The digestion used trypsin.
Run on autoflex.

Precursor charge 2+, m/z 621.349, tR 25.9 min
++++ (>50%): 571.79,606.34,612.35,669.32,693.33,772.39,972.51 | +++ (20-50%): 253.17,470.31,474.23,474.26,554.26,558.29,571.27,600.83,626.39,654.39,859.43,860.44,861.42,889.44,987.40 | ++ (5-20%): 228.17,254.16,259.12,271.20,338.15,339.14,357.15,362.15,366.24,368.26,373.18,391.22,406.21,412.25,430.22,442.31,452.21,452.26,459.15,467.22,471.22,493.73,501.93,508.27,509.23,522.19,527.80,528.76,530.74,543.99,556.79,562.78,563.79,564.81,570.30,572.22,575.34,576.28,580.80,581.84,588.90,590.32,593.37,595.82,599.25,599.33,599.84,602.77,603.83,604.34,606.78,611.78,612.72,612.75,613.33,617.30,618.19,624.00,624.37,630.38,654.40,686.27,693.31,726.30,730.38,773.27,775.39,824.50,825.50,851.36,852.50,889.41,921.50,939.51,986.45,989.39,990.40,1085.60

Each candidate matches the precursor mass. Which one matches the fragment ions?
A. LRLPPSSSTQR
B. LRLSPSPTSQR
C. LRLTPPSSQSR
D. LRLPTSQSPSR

B.

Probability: 0.99
Fragment matches:
* 253.17 = b2-NH3
* 366.24 = b3-NH3
* 373.18 = y3-NH3
* 430.22 = y8 2+
* 470.31 = b4
* 474.23 = y4-NH3
* 564.81 = y10 2+
* 570.30 = y5-H2O
* 571.27 = y5-NH3
* 612.35 = prec-H2O 2+
* 654.39 = b6
* 772.39 = y7
* 824.50 = a8
* 825.50 = a8 M+1
* 852.50 = b8
* 859.43 = y8
* 921.50 = b9-H2O
* 939.51 = b9
* 972.51 = y9